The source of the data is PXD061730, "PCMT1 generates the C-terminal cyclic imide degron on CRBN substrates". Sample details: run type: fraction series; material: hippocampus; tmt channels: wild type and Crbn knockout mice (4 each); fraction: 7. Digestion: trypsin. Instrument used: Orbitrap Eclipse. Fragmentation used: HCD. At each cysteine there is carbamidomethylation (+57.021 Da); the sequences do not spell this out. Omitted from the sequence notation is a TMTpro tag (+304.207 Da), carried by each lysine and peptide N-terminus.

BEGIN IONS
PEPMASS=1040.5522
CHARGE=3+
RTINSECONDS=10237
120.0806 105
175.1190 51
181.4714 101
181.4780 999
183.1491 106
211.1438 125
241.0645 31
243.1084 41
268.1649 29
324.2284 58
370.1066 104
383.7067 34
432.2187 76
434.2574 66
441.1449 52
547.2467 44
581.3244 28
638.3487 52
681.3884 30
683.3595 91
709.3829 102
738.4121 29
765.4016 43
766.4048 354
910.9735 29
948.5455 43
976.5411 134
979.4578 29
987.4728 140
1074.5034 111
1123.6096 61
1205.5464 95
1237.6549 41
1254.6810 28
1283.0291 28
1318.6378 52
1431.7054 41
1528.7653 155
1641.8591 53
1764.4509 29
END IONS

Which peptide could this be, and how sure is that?
EFGAGPLFNQILPLLMSPTLEDQER
Confidence in the match: confident

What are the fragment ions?
- immonium F, 120.0806
- y_1, 175.1190
- int. PL-CO, 183.1491
- int. PL, 211.1438
- int. NQ, 243.1084
- int. GPL, 268.1649
- int. ILP, 324.2284
- y_3, 432.2187
- b_1, 434.2574
- y_4, 547.2467
- b_2, 581.3244
- b_3, 638.3487
- a_4, 681.3884
- b_4, 709.3829
- a_5, 738.4121
- b_5, 766.4048
- a_7, 948.5455
- b_7, 976.5411
- y_8, 987.4728
- y_9, 1074.5034
- b_8, 1123.6096
- y_10, 1205.5464
- b_9, 1237.6549
- y_11, 1318.6378
- y_12, 1431.7054
- y_13, 1528.7653
- y_14, 1641.8591